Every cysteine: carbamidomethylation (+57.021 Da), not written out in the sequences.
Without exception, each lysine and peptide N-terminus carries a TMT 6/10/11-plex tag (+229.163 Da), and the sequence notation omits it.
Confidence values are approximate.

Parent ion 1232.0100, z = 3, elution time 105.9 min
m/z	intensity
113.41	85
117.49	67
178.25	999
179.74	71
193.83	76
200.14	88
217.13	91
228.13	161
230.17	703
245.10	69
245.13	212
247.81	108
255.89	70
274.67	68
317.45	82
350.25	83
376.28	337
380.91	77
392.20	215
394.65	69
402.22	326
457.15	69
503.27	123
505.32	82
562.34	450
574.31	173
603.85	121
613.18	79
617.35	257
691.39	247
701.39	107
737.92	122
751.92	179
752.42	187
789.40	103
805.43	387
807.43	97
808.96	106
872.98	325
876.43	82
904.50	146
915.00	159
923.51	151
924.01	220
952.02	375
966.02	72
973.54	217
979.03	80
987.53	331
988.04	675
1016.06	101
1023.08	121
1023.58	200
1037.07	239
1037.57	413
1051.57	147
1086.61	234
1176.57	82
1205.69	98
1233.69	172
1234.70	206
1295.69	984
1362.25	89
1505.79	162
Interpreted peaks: 376.28 is y1 +K, 505.32 is y2 +E, 562.34 is y3 +G, 691.39 is y4 +E, 805.43 is y5 +N, 904.50 is y6 +V, 1051.57 is y7 +F, 1295.69 is y9 +PF, 402.22 is b2 +GD, 503.27 is b3 +T, 574.31 is b4 +A, 789.40 is b7 +TGG, 876.43 is b8 +S, 1233.69 is b9 +K, 617.35 is b9^2, 701.39 is b11^2 +PA, 751.92 is b12^2 +T, 872.98 is b14^2 +LE, 923.51 is b15^2 +T, 952.02 is b16^2 +G, 987.53 is b17^2 +A, 1037.07 is b18^2 +V, 1086.61 is b19^2 +V, 1505.79 is y11-NH3, 979.03 is b17-NH3^2, 1205.69 is a9, 200.14 is int(VQ-CO), 217.13 is int(PF-CO), 228.13 is int(VQ), 245.13 is int(PF), 392.20 is int(PFF), 230.17 is tag ion, 752.42 is b12^2 isotope, 924.01 is b15^2 isotope, 988.04 is b17^2 isotope, 1037.57 is b18^2 isotope, 1234.70 is b9 isotope
Proposed peptide: GDTATGGSKPATLETGAVVQVPFFVNEGEK, probability 0.99
PTMs: only the fixed ones; Precursor error: +5.7 ppm; Share of listed intensity explained: 73%; From protein: Elongation factor P (efp, B8FQ76)

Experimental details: The biological material was derived from Desulfitobacterium hafniense DCB-2. The sample: strain: DCB-2; material: cells; extract: OFF-Gel peptide fraction; fraction: 02. Protease used: trypsin. Measured on Orbitrap Fusion Lumos (HCD).